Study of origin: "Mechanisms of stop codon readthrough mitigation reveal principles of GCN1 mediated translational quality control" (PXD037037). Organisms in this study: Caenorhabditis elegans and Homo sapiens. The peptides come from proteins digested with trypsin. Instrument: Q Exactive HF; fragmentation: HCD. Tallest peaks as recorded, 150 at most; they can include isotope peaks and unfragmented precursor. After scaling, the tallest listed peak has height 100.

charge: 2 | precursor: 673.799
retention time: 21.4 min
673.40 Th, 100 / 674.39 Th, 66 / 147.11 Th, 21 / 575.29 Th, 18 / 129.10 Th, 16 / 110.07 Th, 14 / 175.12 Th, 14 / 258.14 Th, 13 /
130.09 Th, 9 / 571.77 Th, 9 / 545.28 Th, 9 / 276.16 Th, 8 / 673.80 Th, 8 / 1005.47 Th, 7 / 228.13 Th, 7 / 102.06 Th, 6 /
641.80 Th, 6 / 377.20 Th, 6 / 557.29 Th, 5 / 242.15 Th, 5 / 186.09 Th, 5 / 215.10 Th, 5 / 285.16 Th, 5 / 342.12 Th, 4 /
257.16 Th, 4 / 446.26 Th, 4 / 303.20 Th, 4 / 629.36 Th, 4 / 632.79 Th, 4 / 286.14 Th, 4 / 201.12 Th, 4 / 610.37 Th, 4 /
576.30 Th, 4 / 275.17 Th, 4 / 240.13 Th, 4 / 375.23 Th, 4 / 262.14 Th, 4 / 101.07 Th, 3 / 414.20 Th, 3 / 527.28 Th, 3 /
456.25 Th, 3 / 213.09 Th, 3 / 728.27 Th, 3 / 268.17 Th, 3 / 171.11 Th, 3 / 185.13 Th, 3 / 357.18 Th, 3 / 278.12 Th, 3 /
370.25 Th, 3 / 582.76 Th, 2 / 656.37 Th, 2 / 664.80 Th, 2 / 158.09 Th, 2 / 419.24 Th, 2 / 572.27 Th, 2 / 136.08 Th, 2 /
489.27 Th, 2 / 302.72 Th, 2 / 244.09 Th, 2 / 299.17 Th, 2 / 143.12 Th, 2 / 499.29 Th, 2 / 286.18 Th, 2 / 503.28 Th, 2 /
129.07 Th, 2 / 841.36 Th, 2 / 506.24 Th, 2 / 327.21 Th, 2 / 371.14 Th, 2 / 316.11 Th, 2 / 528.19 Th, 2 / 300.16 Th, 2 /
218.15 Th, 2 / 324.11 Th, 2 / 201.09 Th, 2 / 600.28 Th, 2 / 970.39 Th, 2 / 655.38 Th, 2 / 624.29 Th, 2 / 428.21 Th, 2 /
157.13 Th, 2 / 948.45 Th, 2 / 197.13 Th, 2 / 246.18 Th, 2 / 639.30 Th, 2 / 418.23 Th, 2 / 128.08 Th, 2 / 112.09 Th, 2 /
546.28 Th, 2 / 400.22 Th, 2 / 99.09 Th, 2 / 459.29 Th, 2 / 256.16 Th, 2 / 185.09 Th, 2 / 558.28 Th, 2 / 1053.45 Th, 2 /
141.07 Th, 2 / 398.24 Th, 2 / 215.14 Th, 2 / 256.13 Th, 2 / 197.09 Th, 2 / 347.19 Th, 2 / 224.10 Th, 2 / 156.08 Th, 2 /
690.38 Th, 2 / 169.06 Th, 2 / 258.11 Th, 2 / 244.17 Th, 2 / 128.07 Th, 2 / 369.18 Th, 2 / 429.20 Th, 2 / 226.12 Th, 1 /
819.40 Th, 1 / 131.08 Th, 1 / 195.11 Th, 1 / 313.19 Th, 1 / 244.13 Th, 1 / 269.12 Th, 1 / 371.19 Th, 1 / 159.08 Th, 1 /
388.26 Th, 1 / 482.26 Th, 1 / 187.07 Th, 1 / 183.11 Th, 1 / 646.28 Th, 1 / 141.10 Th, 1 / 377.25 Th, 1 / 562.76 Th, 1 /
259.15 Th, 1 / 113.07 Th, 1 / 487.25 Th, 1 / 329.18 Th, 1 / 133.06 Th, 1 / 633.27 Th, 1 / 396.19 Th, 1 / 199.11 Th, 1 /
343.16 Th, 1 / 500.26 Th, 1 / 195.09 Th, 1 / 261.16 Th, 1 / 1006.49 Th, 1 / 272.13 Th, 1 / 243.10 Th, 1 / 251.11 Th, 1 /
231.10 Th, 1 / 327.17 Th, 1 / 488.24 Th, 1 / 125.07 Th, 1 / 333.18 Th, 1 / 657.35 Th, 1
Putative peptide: M(ox)GHGEEALETEK
P(correct): 99%
PTMs: oxidation on M1
Intensity explained: 26%
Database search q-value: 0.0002
Taxon: Caenorhabditis elegans
Measured neutral mass: 1345.583 Da
Residues whose order the peaks leave open: none
Marked peaks:
m/z 102.06: imm(E)
m/z 110.07: imm(H)
m/z 129.10: y1-H2O
m/z 130.09: y1-NH3
m/z 141.07: b2-CH4SO
m/z 147.11: y1
m/z 258.14: y2-H2O
m/z 259.15: y2-H2O M+1
m/z 276.16: y2
m/z 278.12: b3-CH4SO
m/z 316.11: internal GEE
m/z 324.11: b3-H2O
m/z 342.12: b3
m/z 377.20: y3
m/z 488.24: y4-H2O
m/z 506.24: y4
m/z 528.19: b5
m/z 562.76: y10-H2O 2+
m/z 571.77: y10 2+
m/z 572.27: y10 2+ M+1
m/z 600.28: y11 2+
m/z 641.80: p-CH4SO 2+
m/z 664.80: p-H2O 2+
m/z 673.80: p 2+
m/z 690.38: y6
m/z 728.27: b7
m/z 819.40: y7
m/z 841.36: b8
m/z 948.45: y8
m/z 970.39: b9
m/z 1005.47: y9
m/z 1053.45: b10-H2O